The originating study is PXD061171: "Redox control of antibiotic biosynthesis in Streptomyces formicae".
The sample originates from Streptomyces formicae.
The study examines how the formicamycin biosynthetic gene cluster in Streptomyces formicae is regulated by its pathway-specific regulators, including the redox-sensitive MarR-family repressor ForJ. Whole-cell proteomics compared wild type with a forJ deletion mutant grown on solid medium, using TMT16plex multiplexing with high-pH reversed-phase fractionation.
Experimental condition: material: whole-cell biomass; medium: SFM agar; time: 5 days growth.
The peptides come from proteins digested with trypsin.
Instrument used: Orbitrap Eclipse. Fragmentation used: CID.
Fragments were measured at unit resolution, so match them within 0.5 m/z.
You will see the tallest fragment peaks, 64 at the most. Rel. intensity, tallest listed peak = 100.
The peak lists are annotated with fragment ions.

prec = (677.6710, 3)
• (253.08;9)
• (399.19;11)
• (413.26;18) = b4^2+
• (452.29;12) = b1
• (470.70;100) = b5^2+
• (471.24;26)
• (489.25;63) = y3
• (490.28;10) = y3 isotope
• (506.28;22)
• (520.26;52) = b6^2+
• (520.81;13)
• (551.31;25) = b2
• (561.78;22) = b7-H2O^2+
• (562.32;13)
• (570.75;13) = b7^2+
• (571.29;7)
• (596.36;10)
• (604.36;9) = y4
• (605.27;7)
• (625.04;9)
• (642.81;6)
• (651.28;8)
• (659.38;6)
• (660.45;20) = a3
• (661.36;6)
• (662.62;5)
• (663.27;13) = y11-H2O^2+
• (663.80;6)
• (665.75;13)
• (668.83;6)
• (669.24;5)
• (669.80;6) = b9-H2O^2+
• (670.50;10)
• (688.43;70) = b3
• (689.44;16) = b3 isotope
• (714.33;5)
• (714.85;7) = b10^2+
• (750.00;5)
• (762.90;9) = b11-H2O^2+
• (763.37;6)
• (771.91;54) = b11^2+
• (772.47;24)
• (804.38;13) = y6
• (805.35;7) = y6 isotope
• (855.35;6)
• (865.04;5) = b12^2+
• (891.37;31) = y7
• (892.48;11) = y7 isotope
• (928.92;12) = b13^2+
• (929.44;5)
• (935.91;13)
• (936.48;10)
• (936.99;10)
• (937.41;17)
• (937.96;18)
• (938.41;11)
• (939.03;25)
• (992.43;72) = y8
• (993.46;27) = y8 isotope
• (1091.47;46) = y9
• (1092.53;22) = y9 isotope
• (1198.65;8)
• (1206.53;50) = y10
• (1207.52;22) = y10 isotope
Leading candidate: [+304.2071]-FVHHDVTSEADWQR - very high, 99%
PTMs: a TMTpro tag on the N-terminus | Molecular formula: C84[13C]7H132N24[15N]2O27 | Calculated mass: 2029.9931 Da | Precursor error: -0.9 ppm | Matched intensity: 70% | Bonds covered: 12 of 13 | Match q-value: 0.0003 | Species: Streptomyces formicae | Neutral mass: 2029.991 Da